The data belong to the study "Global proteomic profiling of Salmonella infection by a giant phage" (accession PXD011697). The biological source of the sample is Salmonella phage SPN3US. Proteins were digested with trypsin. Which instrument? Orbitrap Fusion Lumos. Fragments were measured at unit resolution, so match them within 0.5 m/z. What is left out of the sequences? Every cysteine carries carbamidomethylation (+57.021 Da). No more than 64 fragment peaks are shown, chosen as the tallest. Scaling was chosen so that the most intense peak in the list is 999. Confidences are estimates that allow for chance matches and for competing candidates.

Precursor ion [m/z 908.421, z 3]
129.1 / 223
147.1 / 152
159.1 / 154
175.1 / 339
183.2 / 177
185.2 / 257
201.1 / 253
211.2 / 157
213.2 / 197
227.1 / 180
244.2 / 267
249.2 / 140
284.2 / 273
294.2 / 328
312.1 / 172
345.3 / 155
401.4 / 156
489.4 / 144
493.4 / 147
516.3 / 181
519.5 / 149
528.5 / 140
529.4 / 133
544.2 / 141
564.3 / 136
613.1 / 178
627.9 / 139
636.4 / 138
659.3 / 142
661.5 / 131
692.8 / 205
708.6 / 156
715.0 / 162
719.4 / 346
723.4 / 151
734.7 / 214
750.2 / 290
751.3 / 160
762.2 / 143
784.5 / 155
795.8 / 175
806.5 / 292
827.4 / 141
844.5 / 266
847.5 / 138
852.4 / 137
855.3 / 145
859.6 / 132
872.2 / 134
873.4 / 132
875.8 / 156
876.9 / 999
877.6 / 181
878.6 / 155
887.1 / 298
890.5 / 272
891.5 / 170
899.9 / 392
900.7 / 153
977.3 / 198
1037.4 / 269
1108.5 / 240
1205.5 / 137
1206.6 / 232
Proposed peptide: DERYPTQSPMPLTVACASPEMASGK (0.99)
Calculated monoisotopic mass: 2722.2401 Da | Backbone bonds with an ion: 15 of 24 | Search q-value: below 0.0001 | Neutral mass: 2722.241 Da | Order not fixed by the main ion series: D1-E2, T6-Q7, P9-M10, P11-L12, T13-V14, P19-E20, M21-G24
What each peak is:
- 129.1: y(1)-H2O
- 147.1: y(1)
- 201.1: b(3)++
- 227.1: b(2)-H2O
- 345.3: y(4)-NH3
- 401.4: b(3)
- 489.4: b(8)++
- 493.4: y(5)
- 519.5: y(10)++
- 564.3: b(4)
- 661.5: b(5)
- 708.6: b(12)++
- 719.4: y(7)
- 806.5: y(8)
- 827.4: y(23)+++
- 873.4: b(7)-NH3
- 877.6: y(9)
- 890.5: b(7)
- 891.5: b(7) 13C
- 977.3: b(8)
- 1037.4: y(10)
- 1108.5: y(11)
- 1205.5: b(10)